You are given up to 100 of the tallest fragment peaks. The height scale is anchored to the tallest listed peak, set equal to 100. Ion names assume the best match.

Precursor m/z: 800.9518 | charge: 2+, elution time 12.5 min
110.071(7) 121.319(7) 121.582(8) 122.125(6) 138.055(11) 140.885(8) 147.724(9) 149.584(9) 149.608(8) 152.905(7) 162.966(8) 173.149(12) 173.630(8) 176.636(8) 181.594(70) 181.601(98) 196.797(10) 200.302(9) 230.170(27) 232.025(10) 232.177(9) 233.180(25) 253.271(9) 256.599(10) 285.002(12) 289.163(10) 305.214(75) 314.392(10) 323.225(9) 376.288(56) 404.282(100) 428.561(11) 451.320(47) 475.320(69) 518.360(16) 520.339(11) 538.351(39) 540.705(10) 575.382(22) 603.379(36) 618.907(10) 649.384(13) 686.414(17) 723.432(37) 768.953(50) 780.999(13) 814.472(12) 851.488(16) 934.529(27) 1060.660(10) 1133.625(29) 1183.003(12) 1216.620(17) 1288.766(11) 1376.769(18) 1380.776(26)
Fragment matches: 404.282 b1; 305.214 tag ion; 475.320 b2; 376.288 a1; 768.953 parent-CH4SO 2+; 451.320 y1; 538.351 y2; 723.432 y4; 603.379 b3; 1133.625 y8-CH4SO; 934.529 y6-CH4SO; 575.382 a3; 686.414 b4-CH4SO; 851.488 y5; 649.384 y3-NH3; 814.472 b5-CH4SO; 520.339 y2-H2O
Peptide: [TMTpro]-VAQM[Oxidation]QGQSK[TMTpro]
Probability correct: 99%
Modified residues: a TMTpro tag on the N-terminus, oxidation on M4 and a TMTpro tag on K9
Molecular formula: C55[13C]14H119N15[15N]4O21S
Monoisotopic mass: 1599.8900 Da
Precursor error: -0.6 ppm
Intensity explained: 53%
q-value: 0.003
Neutral mass: 1599.889 Da
Stretches of unproven order: G6-Q7

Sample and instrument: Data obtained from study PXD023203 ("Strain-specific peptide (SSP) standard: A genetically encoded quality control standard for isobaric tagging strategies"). This sample is of Mus musculus origin. Sample details: material: liver; mixed channels: liver from 8 mouse strains (129S1/SvImJ, A/J, C57BL/6J, CAST/EiJ, NOD/ShiLtJ, NZO/HlLtJ, PWK/PhJ, WSB/EiJ). Proteolysis: trypsin. Data were collected with HCD fragmentation on Orbitrap Eclipse.